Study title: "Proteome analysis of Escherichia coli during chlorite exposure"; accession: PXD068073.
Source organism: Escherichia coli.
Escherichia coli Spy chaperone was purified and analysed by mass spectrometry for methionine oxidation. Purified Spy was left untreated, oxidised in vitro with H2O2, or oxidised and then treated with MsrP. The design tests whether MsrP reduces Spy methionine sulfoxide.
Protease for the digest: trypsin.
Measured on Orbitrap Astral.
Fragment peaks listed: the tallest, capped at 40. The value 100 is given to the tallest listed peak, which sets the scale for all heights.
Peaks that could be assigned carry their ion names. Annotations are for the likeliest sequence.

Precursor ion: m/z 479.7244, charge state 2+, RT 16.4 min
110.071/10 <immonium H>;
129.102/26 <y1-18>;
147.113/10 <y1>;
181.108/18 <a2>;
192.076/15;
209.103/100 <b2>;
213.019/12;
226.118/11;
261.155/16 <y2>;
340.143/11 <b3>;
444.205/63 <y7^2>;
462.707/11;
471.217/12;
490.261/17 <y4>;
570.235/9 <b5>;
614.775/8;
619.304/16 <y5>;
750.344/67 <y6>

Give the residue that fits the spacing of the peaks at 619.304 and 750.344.
They sit 131.040 apart, and that matches methionine (M) (residue mass 131.040).

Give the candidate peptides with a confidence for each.
AHMETQNK
Estimated confidence: 99%
Runners-up: nothing close

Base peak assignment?
m/z 209.103 is due to b2, that is, the first 2 residues (AH), charge 1+.

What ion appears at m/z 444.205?
m/z 444.205, ion y7^2, the last 7 residues (HMETQNK), charge 2+.

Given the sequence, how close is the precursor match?
The calculated m/z comes out at 479.7242, for an error of +0.5 ppm.

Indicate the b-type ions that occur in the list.
b2, b3 and b5.